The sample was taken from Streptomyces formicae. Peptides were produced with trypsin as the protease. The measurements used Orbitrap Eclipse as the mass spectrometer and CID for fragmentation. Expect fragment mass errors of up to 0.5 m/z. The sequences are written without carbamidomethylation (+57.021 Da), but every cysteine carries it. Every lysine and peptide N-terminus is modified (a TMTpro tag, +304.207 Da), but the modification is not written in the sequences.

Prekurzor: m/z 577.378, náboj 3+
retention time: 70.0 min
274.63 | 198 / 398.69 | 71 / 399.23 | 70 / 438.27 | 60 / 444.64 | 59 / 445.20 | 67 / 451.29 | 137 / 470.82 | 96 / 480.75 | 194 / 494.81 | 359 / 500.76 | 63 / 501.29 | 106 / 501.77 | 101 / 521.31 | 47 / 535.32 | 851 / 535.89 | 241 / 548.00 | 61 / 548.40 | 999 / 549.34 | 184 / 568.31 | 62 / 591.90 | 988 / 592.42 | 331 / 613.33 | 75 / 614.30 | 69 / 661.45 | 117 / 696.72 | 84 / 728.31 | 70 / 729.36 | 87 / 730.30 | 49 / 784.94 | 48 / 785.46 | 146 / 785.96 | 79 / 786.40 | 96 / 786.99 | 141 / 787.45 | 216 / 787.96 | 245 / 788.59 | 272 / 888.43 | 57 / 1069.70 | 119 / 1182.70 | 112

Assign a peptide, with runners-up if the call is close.
RVLPVAELPK
ID confidence: almost certain, 99%

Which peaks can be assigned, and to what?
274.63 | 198 y2²⁺ / 398.69 | 71 ? / 399.23 | 70 ? / 438.27 | 60 ? / 444.64 | 59 ? / 445.20 | 67 ? / 451.29 | 137 y1 / 470.82 | 96 b6²⁺ / 480.75 | 194 y6²⁺ / 494.81 | 359 ? / 500.76 | 63 ? / 501.29 | 106 ? / 501.77 | 101 ? / 521.31 | 47 ? / 535.32 | 851 b7²⁺ / 535.89 | 241 ? / 548.00 | 61 ? / 548.40 | 999 y2 / 549.34 | 184 y2 isotope / 568.31 | 62 ? / 591.90 | 988 b8²⁺ / 592.42 | 331 ? / 613.33 | 75 ? / 614.30 | 69 ? / 661.45 | 117 y3 / 696.72 | 84 ? / 728.31 | 70 ? / 729.36 | 87 ? / 730.30 | 49 ? / 784.94 | 48 ? / 785.46 | 146 ? / 785.96 | 79 ? / 786.40 | 96 ? / 786.99 | 141 ? / 787.45 | 216 ? / 787.96 | 245 ? / 788.59 | 272 ? / 888.43 | 57 ? / 1069.70 | 119 b7 / 1182.70 | 112 b8